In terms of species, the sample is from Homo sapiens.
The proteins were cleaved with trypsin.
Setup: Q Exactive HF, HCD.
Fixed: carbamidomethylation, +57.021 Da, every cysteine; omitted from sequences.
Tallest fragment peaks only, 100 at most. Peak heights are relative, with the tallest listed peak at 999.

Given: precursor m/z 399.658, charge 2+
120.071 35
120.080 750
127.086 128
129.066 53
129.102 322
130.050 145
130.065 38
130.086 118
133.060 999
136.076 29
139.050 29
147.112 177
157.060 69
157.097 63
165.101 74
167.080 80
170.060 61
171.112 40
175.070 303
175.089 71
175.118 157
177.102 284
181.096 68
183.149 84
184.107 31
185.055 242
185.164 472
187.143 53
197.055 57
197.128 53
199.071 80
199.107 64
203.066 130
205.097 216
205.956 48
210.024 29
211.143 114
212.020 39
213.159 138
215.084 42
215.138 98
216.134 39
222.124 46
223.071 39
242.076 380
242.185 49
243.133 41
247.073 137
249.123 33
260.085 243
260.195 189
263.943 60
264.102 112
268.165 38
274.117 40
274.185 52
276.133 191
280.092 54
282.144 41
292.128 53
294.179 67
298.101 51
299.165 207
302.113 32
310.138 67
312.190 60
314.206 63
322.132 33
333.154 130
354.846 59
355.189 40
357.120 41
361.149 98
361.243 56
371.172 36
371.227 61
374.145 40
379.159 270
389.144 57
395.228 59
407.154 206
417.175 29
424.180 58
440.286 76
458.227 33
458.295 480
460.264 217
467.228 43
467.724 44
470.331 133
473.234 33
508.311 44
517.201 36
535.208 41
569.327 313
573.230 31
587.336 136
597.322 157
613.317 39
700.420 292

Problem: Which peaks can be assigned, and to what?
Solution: 133.060 = y1 | 264.102 = y2 | 203.066 = b2 | 260.085 = b3 | 407.154 = b4 | 535.208 = b5 | 247.073 = y2-NH3 | 374.145 = y3-H2O | 185.055 = b2-H2O | 242.076 = b3-H2O | 389.144 = b4-H2O | 517.201 = b5-H2O | 175.070 = a2 | 379.159 = a4 | 274.117 = internal-SGF-H2O | 292.128 = internal-SGF | 333.154 = internal-GFQ | 120.080 = imm F

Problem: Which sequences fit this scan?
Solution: DSGFQMN
Match probability: 90%
Competing matches: -

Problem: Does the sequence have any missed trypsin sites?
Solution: The peptide contains none.

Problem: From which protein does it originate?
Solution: Serotransferrin (TF, P02787), residues 123 to 129.